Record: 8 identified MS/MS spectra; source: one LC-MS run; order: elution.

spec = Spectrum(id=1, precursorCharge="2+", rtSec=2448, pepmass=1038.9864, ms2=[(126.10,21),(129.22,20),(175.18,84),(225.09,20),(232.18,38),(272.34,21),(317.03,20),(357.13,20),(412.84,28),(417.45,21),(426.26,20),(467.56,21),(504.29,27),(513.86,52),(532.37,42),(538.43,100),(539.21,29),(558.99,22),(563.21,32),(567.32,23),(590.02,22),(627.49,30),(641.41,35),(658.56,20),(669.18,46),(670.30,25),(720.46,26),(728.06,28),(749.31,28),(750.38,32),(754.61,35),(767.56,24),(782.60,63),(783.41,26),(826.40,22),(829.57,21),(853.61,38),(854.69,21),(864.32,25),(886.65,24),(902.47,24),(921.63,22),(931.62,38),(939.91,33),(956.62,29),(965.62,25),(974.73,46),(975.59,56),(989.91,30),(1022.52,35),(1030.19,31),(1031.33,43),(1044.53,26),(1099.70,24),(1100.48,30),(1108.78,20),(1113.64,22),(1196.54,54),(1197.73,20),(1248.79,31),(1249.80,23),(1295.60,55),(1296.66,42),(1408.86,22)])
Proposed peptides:
#1 KSGVC[+57.0215]HIVADDELDAYER | 99%
Theoretical neutral mass: 2075.9582 Da; Taxon: Mycolicibacterium smegmatis; Order not fixed by the main ion series: K1-S2, G3-V4, D10-D14, A15-E17
Fragment matches:
- y1 +R, 175.18
- y4 +AYE, 538.43
- y9(2+), 563.21
- y10 +A, 1196.54
- y11 +V, 1295.60
- y12 +I, 1408.86
- y14(2+) +C[+57.0215]H, 853.61
- y16(2+) +GV, 931.62
- b5, 532.37
- b6 +H, 669.18
- b7 +I, 782.60
- y6-NH3, 749.31
- y10-H2O(2+), 590.02
- b8-NH3, 864.32
- a5, 504.29
- a6, 641.41
- precursor-H2O(2+), 1030.19
- b6 isotope, 670.30
- b7 isotope, 783.41
- y10 isotope, 1197.73
- y11 isotope, 1296.66

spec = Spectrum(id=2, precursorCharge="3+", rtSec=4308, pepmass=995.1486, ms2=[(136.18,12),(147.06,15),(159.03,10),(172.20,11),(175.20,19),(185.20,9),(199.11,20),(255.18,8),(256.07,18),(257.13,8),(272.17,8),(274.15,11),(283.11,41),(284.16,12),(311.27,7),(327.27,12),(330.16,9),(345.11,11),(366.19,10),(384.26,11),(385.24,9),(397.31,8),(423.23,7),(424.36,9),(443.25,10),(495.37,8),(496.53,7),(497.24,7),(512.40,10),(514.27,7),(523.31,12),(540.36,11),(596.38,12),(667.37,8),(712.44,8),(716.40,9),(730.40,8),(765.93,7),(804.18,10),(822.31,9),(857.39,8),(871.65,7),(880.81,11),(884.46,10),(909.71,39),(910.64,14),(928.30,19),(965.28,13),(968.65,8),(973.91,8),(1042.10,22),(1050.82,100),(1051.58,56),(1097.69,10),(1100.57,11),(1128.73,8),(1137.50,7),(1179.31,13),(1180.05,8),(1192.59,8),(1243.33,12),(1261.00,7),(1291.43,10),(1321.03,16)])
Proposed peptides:
#1 GTDAPGQTGVPGQPTDAELAEMSREELVK | 90%
Theoretical neutral mass: 2982.4240 Da; Order not fixed by the main ion series: G1-T2, P5-G6, G9-V10, P11-G12, P14-L19, A20-V28
Fragment matches:
- y1 +K, 147.06
- y10(2+), 596.38
- y16(2+), 909.71
- y17(2+) +Q, 973.91
- y19(2+) +PG, 1050.82
- y21(2+) +GV, 1128.73
- y22(2+) +T, 1179.31
- y23(2+) +Q, 1243.33
- y25(3+) +PG, 880.81
- b2 +GT, 159.03
- b3 +D, 274.15
- b4 +A, 345.11
- b10, 884.46
- b3-H2O, 256.07
- b4-H2O, 327.27

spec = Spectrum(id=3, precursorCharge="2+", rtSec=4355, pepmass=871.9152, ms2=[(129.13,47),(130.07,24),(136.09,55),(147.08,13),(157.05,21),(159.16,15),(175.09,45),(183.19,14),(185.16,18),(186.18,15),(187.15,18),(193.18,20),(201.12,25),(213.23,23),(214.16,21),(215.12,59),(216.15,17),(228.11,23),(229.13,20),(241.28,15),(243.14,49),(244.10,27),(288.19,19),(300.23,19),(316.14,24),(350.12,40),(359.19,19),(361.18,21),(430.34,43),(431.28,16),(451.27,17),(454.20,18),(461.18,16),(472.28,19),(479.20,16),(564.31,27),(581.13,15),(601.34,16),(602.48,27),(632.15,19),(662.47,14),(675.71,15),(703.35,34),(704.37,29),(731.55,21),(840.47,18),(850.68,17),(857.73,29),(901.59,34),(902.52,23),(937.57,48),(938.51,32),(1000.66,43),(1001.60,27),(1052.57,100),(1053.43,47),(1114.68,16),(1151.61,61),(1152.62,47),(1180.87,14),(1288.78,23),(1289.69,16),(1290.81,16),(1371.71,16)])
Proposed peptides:
#1 IEEGYVDSFTGDAALR | 99%
Theoretical neutral mass: 1741.8159 Da; Order not fixed by the main ion series: I1-E2, G4-Y5, S8-F9, G11-D12
Fragment matches:
- y1 +R, 175.09
- y2 +L, 288.19
- y3 +A, 359.19
- y4 +A, 430.34
- y6 +GD, 602.48
- y7 +T, 703.35
- y9 +SF, 937.57
- y10 +D, 1052.57
- y11 +V, 1151.61
- y13 +GY, 1371.71
- b2 +IE, 243.14
- y1-H2O, 157.05
- a2, 215.12
- a5, 564.31
- imm(Y), 136.09
- y4 isotope, 431.28
- y9 isotope, 938.51
- y10 isotope, 1053.43
- y11 isotope, 1152.62

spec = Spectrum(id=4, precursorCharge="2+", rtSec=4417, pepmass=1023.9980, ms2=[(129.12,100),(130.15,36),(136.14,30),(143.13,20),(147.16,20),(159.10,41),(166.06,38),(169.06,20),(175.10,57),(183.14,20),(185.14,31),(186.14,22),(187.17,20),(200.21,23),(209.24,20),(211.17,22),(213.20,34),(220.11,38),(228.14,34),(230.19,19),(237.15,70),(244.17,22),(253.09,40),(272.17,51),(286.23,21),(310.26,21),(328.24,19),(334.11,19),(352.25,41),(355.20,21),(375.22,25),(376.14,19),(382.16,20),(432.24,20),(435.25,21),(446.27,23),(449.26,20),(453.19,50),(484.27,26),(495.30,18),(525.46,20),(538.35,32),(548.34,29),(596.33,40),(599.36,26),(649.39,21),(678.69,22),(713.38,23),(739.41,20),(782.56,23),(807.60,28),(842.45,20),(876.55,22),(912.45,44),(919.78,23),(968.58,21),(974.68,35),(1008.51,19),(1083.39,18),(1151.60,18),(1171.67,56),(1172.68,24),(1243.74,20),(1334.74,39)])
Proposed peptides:
#1 VHDTIFYC[+57.0215]VANMPGAVPR | 99%
Theoretical neutral mass: 2045.9815 Da; Taxon: Mycolicibacterium smegmatis; Order not fixed by the main ion series: I5-F6, C8-V9, A10-M12, P13-V16
Fragment matches:
- y1 +R, 175.10
- y2 +P, 272.17
- y6, 596.33
- y9 +ANM, 912.45
- y11 +C[+57.0215]V, 1171.67
- y12 +Y, 1334.74
- y17(2+), 974.68
- b2 +VH, 237.15
- b3 +D, 352.25
- b4 +T, 453.19
- b6 +IF, 713.38
- b7 +Y, 876.55
- b3-H2O, 334.11
- b4-H2O, 435.25
- b5-H2O, 548.34
- a2, 209.24
- a8, 1008.51
- imm(Y), 136.14
- y11 isotope, 1172.68

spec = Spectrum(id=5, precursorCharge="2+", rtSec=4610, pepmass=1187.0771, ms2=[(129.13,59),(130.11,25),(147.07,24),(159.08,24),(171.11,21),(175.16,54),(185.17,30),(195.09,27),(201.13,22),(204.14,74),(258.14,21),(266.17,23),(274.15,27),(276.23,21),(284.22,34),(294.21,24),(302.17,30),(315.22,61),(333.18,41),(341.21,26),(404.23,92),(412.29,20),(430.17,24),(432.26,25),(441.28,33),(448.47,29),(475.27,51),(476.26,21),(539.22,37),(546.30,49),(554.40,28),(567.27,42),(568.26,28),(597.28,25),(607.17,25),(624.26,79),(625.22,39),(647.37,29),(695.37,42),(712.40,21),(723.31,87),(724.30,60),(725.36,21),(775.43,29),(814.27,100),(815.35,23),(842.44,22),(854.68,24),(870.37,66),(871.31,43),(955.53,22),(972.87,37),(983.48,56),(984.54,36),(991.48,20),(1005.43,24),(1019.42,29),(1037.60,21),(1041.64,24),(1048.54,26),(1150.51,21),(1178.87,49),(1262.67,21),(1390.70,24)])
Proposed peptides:
#1 DWQHGVFIGATLGSEQTAAAEGK | 99%
Theoretical neutral mass: 2372.1397 Da; Taxon: Mycolicibacterium smegmatis; Order not fixed by the main ion series: D1-W2, G9-A10, T11-L12, S14-E15
Fragment matches:
- y1 +K, 147.07
- y2 +G, 204.14
- y3 +E, 333.18
- y4 +A, 404.23
- y5 +A, 475.27
- y6 +A, 546.30
- y7 +T, 647.37
- y8 +Q, 775.43
- y10 +SE, 991.48
- y11 +G, 1048.54
- y13 +TL, 1262.67
- y15 +GA, 1390.70
- y20(2+), 972.87
- b2 +DW, 302.17
- b3 +Q, 430.17
- b4 +H, 567.27
- b5 +G, 624.26
- b6 +V, 723.31
- b7 +F, 870.37
- b8 +I, 983.48
- y1-H2O, 129.13
- y3-H2O, 315.22
- b3-H2O, 412.29
- b5-NH3, 607.17
- a2, 274.15
- a4, 539.22
- a6, 695.37
- a7, 842.44
- a8, 955.53
- imm(W), 159.08
- y5 isotope, 476.26
- b5 isotope, 625.22
- b7 isotope, 871.31
- b8 isotope, 984.54

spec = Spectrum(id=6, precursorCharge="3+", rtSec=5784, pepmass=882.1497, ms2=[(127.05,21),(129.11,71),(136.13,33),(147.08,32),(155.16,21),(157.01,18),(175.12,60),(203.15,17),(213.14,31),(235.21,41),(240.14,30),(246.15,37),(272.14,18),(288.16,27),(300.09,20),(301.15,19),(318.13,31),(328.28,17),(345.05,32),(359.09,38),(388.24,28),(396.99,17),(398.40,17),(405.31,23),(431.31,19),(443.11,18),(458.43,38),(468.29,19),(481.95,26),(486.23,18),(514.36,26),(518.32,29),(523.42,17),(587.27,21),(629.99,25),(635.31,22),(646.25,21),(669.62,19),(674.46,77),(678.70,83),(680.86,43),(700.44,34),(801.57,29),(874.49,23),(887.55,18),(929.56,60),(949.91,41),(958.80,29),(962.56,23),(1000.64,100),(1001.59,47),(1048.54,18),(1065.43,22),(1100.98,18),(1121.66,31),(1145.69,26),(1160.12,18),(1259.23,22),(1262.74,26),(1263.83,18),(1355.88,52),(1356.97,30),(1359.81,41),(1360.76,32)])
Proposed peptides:
#1 KQASVYDVATLLPHYAGTLVAAEVK | 99%
Theoretical neutral mass: 2643.4272 Da; Taxon: Mycolicibacterium smegmatis; Order not fixed by the main ion series: K1-A3, S4-V5, Y6-D7, V8-A9, T10-L12, Y15-A16, G17-E23
Fragment matches:
- y1 +K, 147.08
- y2 +V, 246.15
- y9, 887.55
- y11 +YA, 1121.66
- y12(2+) +H, 629.99
- y13 +P, 1355.88
- y13(2+), 678.70
- b3 +KQA, 328.28
- b5 +SV, 514.36
- b7(2+) +YD, 396.99
- b9 +VA, 962.56
- b9(2+), 481.95
- b2-NH3, 240.14
- b8-NH3, 874.49
- a5, 486.23
- y1-H2O or b2(2+), 129.11
- b18(2+) or y10, 958.80
- imm(Y), 136.13
- y13 isotope, 1356.97

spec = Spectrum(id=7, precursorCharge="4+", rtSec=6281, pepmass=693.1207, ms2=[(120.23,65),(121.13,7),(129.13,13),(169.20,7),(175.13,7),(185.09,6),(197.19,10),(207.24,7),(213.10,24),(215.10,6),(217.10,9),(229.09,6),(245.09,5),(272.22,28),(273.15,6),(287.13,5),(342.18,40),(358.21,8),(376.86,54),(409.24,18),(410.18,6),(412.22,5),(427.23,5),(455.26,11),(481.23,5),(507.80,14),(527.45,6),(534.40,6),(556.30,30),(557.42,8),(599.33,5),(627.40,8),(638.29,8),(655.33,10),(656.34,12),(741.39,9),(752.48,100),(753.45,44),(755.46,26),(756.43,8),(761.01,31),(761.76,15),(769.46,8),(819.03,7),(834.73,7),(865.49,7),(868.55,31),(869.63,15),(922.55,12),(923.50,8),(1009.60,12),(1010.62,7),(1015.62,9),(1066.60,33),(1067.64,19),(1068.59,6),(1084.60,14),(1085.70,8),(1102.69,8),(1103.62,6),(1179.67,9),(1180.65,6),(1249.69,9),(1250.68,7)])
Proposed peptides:
#1 KLGVELDLFSFPDELGSGLPVFHPR | 99%
Theoretical neutral mass: 2768.4538 Da; Taxon: Mycolicibacterium smegmatis; Order not fixed by the main ion series: K1-E5, L6-D7, P12-E14
Fragment matches:
- y1 +R, 175.13
- y2 +P, 272.22
- y3 +H, 409.24
- y4 +F, 556.30
- y5 +V, 655.33
- y6 +P, 752.48
- y6(2+), 376.86
- y7 +L, 865.49
- y8 +G, 922.55
- y9 +S, 1009.60
- y10 +G, 1066.60
- y11 +L, 1179.67
- y14(2+) +PDE, 761.01
- y14(3+), 507.80
- y15(2+) +F, 834.73
- b5, 527.45
- b7 +LD, 755.46
- b8 +L, 868.55
- b9 +F, 1015.62
- b10 +S, 1102.69
- y5-NH3, 638.29
- b10-H2O, 1084.60
- b11 or b23(2+), 1249.69
- imm(F), 120.23
- y3 isotope, 410.18
- y4 isotope, 557.42
- y6 isotope, 753.45
- b7 isotope, 756.43
- b8 isotope, 869.63
- y8 isotope, 923.50
- y9 isotope, 1010.62
- y10 isotope, 1067.64
- b10-H2O isotope, 1085.70
- b10 isotope, 1103.62
- y11 isotope, 1180.65

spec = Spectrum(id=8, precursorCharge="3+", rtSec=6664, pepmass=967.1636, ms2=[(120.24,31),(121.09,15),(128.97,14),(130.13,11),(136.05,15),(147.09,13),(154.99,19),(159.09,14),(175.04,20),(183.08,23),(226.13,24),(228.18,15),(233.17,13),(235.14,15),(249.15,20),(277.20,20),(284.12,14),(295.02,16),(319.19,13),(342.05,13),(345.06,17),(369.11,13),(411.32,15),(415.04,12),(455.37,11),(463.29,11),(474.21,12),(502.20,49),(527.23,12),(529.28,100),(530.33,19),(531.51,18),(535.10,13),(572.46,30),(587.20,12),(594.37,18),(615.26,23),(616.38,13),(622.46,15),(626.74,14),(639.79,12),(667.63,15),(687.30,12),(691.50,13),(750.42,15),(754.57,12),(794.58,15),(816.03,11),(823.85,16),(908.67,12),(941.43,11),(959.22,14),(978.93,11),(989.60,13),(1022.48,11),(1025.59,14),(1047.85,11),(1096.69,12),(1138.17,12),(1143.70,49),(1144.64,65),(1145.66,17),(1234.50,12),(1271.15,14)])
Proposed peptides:
#1 INGLGFSSDTLEFFEVPGAFEIPLTAK | 90%
Theoretical neutral mass: 2898.4691 Da; Taxon: Mycolicibacterium smegmatis; Order not fixed by the main ion series: I1-N2, G3-G5, F6-E12, F14-V16, P17-G18, A19-I22, P23-L24, T25-A26
Fragment matches:
- y1 +K, 147.09
- y3 +TA, 319.19
- y5 +PL, 529.28
- y9, 989.60
- y11 +PG, 1143.70
- y11(2+), 572.46
- b2 +IN, 228.18
- b5 +GLG, 455.37
- b12, 1234.50
- b13(2+) +F, 691.50
- imm(F), 120.24
- y5 isotope, 530.33

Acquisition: Organism: Mycolicibacterium smegmatis. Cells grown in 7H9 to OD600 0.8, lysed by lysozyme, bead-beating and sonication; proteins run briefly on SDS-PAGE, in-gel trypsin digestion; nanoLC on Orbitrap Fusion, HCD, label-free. Conditions of this sample: material: whole cells; medium: Middlebrook 7H9; time: mid-exponential phase (OD600 0.8); genotype: wild type. For digestion, trypsin was used. Spectrometer: Orbitrap Fusion. MS2 resolution: low (0.5 m/z tolerance).